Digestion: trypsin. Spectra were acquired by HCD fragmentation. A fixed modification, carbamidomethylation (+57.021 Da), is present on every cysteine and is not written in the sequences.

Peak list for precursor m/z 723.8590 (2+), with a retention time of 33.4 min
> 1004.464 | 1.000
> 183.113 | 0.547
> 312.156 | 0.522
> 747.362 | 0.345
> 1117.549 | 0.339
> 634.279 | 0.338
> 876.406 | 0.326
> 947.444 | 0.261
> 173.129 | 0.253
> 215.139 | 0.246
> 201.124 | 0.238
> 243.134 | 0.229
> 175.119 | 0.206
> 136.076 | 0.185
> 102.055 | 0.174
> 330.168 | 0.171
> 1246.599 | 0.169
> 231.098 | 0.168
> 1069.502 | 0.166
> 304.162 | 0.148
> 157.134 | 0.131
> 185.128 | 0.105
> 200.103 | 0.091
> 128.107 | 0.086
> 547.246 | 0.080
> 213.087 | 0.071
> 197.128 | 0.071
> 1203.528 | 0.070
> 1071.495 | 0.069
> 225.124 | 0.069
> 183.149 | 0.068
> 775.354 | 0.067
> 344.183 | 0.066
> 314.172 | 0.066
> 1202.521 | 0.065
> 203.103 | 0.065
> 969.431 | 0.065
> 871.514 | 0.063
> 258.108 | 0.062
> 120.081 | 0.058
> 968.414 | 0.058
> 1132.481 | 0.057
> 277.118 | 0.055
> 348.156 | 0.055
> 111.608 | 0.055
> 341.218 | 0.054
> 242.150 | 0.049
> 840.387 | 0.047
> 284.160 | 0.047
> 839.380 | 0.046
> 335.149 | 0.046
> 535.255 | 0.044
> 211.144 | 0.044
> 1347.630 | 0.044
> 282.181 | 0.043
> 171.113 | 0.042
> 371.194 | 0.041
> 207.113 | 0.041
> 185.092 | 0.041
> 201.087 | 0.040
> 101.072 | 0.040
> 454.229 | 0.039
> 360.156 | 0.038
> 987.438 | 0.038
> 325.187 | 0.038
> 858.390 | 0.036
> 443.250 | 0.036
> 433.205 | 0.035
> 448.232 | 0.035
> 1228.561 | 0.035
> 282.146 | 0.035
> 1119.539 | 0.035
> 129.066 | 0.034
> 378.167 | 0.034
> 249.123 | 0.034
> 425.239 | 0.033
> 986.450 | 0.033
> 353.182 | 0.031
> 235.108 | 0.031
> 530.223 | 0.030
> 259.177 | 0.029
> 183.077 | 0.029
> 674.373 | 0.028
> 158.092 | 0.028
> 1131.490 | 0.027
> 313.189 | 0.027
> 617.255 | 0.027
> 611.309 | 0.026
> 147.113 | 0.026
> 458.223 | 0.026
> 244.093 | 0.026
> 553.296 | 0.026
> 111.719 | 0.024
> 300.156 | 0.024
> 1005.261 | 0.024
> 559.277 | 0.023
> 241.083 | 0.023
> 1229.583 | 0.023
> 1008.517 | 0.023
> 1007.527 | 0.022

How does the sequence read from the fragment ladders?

From precursor m/z 723.8590 and charge 2+, the neutral mass comes to 1445.703 Da.

y ions read from the C-terminal end; the starting point is water plus a proton (19.018):
y1 175.119: +156.101 = R
y2 304.162: +129.043 = E
y3 433.205: +129.043 = E
y4 547.246: +114.041 = N
y5 634.279: +87.033 = S
y6 747.362: +113.083 = L/I
y7 876.406: +129.044 = E
y8 947.444: +71.038 = A
y9 1004.464: +57.020 = G
y10 1117.549: +113.085 = L/I
y11 1246.599: +129.050 = E
y12 1347.630: +101.031 = T
Step from the last y ion to MH+: 99.08 = V

b series, N-terminal residue first, counted from a proton (1.007):
b2 201.124: +200.117 = possibly L/I + S, or T + V
b3 330.168: +129.044 = E
b4 443.250: +113.082 = L/I

The peptide VTELGAELSNEER is the match, with a theoretical mass of 1445.700 Da. The ladders do not distinguish L from I.

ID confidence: 99%
Fragment annotation: internal-GA-CO at 101.072, Imm-E at 102.055, internal-GA at 129.066, y1-NH3 at 158.092, internal-LG at 171.113, a2 at 173.129, y1 at 175.119, internal-AE-H2O at 183.077, b2-H2O at 183.113, internal-AE at 201.087, b2 at 201.124, internal-TE-CO at 203.103, internal-TE-H2O at 213.087, internal-TE at 231.098, internal-LGA at 242.150, internal-NE at 244.093, internal-GAE at 258.108, internal-ELG-H2O at 282.146, internal-ELG at 300.156, y2 at 304.162, b3-H2O at 312.156, b3 at 330.168, internal-TEL at 344.183, internal-ELGA at 371.194, b4-H2O at 425.239, y3 at 433.205, b4 at 443.250, y4-NH3 at 530.223, y4 at 547.246, b6-H2O at 553.296, y10^2+ at 559.277, y5-NH3 at 617.255, y5 at 634.279, y6 at 747.362, y7-H2O at 858.390, y7 at 876.406, y8 at 947.444, y9-H2O at 986.450, y9-NH3 at 987.438, y9 at 1004.464, y10 at 1117.549, y11 at 1246.599, y12 at 1347.630
Probably co-isolated: LEAYENNYICR [z=2] - b2 at 243.134, b3 at 314.172, y2 at 335.149, y3 at 448.232, y6 at 839.380, y8 at 1131.490, y9 at 1202.521